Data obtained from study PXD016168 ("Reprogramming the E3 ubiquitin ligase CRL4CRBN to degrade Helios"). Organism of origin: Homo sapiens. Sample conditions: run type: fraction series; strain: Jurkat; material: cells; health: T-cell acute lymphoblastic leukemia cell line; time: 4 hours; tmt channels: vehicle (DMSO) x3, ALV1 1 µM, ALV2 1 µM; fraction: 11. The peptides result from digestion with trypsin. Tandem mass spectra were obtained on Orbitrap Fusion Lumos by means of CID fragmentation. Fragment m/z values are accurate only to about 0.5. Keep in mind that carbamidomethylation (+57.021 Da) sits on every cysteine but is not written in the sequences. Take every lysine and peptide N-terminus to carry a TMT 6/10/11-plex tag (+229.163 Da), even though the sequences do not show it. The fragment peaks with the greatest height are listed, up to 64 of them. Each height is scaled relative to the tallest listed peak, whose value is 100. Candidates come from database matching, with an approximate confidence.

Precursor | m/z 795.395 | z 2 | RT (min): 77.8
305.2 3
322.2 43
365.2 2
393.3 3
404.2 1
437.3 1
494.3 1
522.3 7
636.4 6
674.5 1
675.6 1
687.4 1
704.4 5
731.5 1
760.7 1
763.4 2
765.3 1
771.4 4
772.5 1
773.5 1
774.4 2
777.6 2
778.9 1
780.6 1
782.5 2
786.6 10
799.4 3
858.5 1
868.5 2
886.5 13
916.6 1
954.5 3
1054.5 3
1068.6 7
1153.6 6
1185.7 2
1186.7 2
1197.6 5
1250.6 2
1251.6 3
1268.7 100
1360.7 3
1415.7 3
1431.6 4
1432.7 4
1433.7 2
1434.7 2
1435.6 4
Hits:
- YENYSPAVDFR [high, 99%]
Modifications: only the fixed ones
Chemical formula: C70[13C]4H105N16[15N]O22
Bond coverage: 9 of 10
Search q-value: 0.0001
Source protein: Probable E3 ubiquitin-protein ligase HERC3 (HERC3, Q15034)
Location: 381-391
Taxon: Homo sapiens
Order not shown by the fragments: P6-A7
Ion assignments:
322.2	y2
437.3	y3
704.4	y6
954.5	y8
1068.6	y9
1197.6	y10
393.3	b1
522.3	b2
636.4	b3
799.4	b4
886.5	b5
1054.5	b7
1153.6	b8
1268.7	b9
1415.7	b10
305.2	y2-NH3
773.5	y7-H2O
782.5	b4-NH3
868.5	b5-H2O
1250.6	b9-H2O
1251.6	b9-NH3
365.2	a1
494.3	a2
771.4	a4
786.6	precursor-H2O²⁺